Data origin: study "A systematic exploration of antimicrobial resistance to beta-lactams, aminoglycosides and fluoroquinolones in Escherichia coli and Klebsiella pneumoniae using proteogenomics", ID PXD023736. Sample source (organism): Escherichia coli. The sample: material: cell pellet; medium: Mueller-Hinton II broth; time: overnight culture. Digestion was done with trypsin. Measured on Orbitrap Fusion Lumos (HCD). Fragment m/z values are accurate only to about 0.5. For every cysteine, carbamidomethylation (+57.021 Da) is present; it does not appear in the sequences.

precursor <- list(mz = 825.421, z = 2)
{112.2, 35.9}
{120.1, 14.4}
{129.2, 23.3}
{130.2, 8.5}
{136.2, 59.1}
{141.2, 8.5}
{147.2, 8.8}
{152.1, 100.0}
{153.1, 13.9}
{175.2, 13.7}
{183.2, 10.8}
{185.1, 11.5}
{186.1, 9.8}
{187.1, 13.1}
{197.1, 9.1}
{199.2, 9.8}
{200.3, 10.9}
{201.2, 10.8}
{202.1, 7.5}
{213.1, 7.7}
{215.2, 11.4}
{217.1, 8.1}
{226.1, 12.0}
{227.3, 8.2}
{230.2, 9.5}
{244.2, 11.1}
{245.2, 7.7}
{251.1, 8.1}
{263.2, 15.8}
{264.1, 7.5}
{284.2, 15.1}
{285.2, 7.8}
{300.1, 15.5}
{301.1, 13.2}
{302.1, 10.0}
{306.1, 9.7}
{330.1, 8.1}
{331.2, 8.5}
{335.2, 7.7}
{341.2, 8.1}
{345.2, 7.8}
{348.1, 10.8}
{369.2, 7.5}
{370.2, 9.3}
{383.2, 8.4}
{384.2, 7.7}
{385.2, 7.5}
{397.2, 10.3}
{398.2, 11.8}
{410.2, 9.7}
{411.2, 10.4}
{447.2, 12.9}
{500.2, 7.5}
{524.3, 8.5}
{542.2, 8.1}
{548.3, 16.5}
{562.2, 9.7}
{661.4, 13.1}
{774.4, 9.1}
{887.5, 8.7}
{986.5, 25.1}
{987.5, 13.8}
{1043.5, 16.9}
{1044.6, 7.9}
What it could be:
1) YDDNVGVIILTGAGDK, probability 0.99
Modified residues: none
Molecular formula: C72H116N18O26
Share of listed intensity explained: 18%
Cleavages seen: 8 of 15
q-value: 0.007
Source protein: 1,4-dihydroxy-2-naphthoyl-CoA synthase (menB, A0AAN1E2Q5)
Species: Escherichia coli
Measured neutral mass: 1648.827 Da
Residues the ladder does not order: Y1-V5, G12-D15
Peak assignments: 147.2 y1 | 244.2 y2-H2O | 251.1 a2 | 447.2 y5 | 548.3 y6 | 661.4 y7 | 774.4 y8 | 887.5 y9 | 986.5 y10 | 987.5 y10 13C | 1043.5 y11 | 1044.6 y11 13C